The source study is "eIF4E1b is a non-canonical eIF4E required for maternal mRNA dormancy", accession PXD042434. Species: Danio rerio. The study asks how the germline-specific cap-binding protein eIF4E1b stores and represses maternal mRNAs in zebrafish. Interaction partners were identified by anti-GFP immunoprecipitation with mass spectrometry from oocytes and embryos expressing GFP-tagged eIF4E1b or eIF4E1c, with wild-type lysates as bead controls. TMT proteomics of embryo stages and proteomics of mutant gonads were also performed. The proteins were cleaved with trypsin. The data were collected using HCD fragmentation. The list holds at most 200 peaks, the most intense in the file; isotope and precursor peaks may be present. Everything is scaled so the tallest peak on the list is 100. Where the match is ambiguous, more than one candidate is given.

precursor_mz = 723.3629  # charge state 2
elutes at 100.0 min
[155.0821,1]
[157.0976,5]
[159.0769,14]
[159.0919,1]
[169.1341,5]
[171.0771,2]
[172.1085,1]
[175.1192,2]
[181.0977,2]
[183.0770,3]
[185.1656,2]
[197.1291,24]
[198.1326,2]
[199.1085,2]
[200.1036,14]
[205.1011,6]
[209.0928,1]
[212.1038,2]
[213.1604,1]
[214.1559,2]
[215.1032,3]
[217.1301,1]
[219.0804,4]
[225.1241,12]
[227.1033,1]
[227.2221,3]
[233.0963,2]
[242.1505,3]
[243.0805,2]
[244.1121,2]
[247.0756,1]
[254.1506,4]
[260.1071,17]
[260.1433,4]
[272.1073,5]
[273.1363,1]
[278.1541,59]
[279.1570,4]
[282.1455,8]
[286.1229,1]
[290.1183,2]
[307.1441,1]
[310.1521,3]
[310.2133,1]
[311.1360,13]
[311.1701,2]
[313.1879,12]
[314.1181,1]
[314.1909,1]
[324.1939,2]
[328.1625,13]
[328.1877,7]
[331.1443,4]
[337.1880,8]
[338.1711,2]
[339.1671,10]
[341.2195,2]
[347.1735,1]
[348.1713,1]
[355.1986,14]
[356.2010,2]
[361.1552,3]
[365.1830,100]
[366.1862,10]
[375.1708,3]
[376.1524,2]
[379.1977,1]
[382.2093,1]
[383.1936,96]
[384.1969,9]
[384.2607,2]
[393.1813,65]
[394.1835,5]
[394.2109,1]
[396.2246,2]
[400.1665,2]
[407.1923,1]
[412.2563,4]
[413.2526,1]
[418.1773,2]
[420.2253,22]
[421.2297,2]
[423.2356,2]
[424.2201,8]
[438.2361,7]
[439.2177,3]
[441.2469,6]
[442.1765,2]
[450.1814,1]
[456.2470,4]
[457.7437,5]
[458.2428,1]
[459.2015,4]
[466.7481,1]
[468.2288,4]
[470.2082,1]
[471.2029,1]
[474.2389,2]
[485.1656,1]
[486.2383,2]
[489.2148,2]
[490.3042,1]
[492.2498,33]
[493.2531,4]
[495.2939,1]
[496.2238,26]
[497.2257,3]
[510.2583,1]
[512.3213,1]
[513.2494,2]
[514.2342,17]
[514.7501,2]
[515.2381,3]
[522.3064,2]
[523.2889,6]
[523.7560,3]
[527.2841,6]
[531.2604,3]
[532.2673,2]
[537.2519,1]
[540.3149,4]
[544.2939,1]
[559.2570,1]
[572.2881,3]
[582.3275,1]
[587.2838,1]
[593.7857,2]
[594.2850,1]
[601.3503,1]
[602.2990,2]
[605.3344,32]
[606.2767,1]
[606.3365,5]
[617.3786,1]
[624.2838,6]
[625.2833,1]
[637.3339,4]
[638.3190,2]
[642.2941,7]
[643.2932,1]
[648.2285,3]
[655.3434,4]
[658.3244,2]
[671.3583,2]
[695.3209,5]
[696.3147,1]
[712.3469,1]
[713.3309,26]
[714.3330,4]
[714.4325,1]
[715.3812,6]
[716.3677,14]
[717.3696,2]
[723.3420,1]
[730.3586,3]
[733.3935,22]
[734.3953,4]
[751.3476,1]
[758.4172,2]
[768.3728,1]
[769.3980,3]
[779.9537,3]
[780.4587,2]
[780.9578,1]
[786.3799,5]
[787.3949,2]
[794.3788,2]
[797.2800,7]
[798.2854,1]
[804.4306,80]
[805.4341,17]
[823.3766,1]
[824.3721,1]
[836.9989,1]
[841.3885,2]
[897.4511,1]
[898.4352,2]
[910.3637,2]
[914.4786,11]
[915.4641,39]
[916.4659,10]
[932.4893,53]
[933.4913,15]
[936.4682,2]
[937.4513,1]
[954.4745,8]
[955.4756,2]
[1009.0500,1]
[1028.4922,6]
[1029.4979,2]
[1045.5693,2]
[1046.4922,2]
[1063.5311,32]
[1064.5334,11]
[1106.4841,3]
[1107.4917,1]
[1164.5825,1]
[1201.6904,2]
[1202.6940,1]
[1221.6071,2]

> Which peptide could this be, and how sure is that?
[-17.0265]-QIGTMQAQLVDMK
Match probability: 99%

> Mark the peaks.
int GT: 159.0769
int QA-CO: 172.1085
int LV-CO: 185.1656
a2: 197.1291
a2 13C: 198.1326
int QA: 200.1036
int TM-CO: 205.1011
int LV: 213.1604
int QL-CO: 214.1559
int VD: 215.1032
int DM-CO: 219.0804
b2: 225.1241
int TM: 233.0963
int QL: 242.1505
int DM: 247.0756
a3: 254.1506
int MQ: 260.1071
y2-H2O: 260.1433
int GTM-H2O: 272.1073
y2: 278.1541
y2 13C: 279.1570
b3: 282.1455
int GTM: 290.1183
int AQL: 313.1879
int AQL 13C: 314.1909
int QAQ: 328.1625
int LVD: 328.1877
int MQA: 331.1443
int QLV: 341.2195
a4: 355.1986
a4 13C: 356.2010
int TMQ: 361.1552
b4-H2O: 365.1830
b4-H2O 13C: 366.1862
y3-H2O: 375.1708
y3-NH3: 376.1524
b4: 383.1936
b4 13C: 384.1969
y3: 393.1813
y3 13C: 394.1835
int AQLV: 412.2563
int GTMQ: 418.1773
int QAQL: 441.2469
int QLVD: 456.2470
y8-H2O++: 457.7437
y8-H2O++ 13C: 458.2428
int MQAQ: 459.2015
y8++: 466.7481
y4-H2O: 474.2389
a5: 486.2383
y4: 492.2498
y4 13C: 493.2531
b5-H2O: 496.2238
b5-H2O 13C: 497.2257
b5: 514.2342
b5 13C: 515.2381
y9-NH3++: 523.7560
y11-H2O++: 602.2990
y5: 605.3344
y5 13C: 606.3365
b6-H2O: 624.2838
b6-H2O 13C: 625.2833
b6: 642.2941
b6 13C: 643.2932
b7-H2O: 695.3209
b7: 713.3309
b7 13C: 714.3330
y6-H2O: 715.3812
y6-NH3: 716.3677
y6-NH3 13C: 717.3696
y6: 733.3935
y6 13C: 734.3953
y7: 804.4306
y7 13C: 805.4341
b8-H2O: 823.3766
b8: 841.3885
y8-H2O: 914.4786
y8-NH3: 915.4641
y8-NH3 13C: 916.4659
y8: 932.4893
y8 13C: 933.4913
b9-H2O: 936.4682
b9-NH3: 937.4513
b9: 954.4745
b9 13C: 955.4756
y9: 1063.5311
y9 13C: 1064.5334
y10: 1164.5825
y11: 1221.6071